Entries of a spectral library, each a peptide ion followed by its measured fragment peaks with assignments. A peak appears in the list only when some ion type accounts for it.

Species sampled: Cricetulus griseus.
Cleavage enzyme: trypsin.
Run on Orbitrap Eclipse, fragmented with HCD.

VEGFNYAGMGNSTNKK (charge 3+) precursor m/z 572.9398
mz[147.113]=54 <y1>,
mz[177.103]=88 <internal-GF-CO>,
mz[201.124]=698 <a2>,
mz[205.098]=64 <internal-GF>,
mz[229.119]=379 <b2>,
mz[250.119]=96 <internal-NY-CO>,
mz[262.119]=58 <internal-FN>,
mz[278.114]=67 <internal-NY>,
mz[286.141]=81 <b3>,
mz[319.141]=178 <internal-GFN>,
mz[389.252]=48 <y3>,
mz[468.734]=112 <y9++>,
mz[482.205]=59 <internal-GFNY>,
mz[504.252]=134 <y10++>,
mz[547.253]=64 <b5>,
mz[577.333]=91 <y5>,
mz[585.784]=163 <y11++>,
mz[634.294]=64 <y12-NH3++>,
mz[642.806]=268 <y12++>,
mz[691.375]=70 <y6>,
mz[710.317]=50 <b6>,
mz[716.340]=89 <y13++>,
mz[736.340]=107 <y14-NH3++>,
mz[744.851]=999 <y14++>,
mz[748.397]=398 <y7>,
mz[800.367]=184 <y15-H2O++>,
mz[809.372]=469 <y15++>,
mz[879.437]=139 <y8>,
mz[919.436]=80 <y9-NH3>,
mz[936.459]=799 <y9>,
mz[990.473]=52 <y10-NH3>,
mz[1007.496]=566 <y10>,
mz[1170.560]=165 <y11>,
mz[1284.604]=64 <y12>
Estimated confidence: confident, 99%